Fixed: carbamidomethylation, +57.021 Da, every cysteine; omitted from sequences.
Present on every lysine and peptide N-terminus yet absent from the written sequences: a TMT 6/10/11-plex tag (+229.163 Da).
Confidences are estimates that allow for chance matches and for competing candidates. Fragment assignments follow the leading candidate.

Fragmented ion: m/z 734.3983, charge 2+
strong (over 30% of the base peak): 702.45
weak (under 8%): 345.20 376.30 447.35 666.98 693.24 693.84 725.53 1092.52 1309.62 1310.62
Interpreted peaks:
m/z 376.30: y1 +K
m/z 447.35: y2 +A
m/z 345.20: b1 +D
m/z 1092.52: b8
m/z 725.53: precursor-H2O++
Assignment: DM(ox)NQSSLAK
Posterior probability: 90%
Mods: oxidation on M2
Monoisotopic mass: 1466.7805 Da
Precursor mass error: +1.1 ppm
Explained intensity: 7%
Cleavages seen: 3 of 8
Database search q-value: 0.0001
Protein: DNA-binding protein SATB1 (SATB1, Q01826)

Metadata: The sample is from Homo sapiens. Conditions of this sample: run type: fraction series; strain: Jurkat; material: cells; health: T-cell acute lymphoblastic leukemia cell line; time: 4 hours; tmt channels: vehicle (DMSO) x3, ALV1 1 µM, ALV2 1 µM; fraction: 6. Digestion enzyme: trypsin. Fragmentation was carried out by CID, with Orbitrap Fusion Lumos as the instrument. Fragment masses are of low resolution, good to about 0.5 m/z.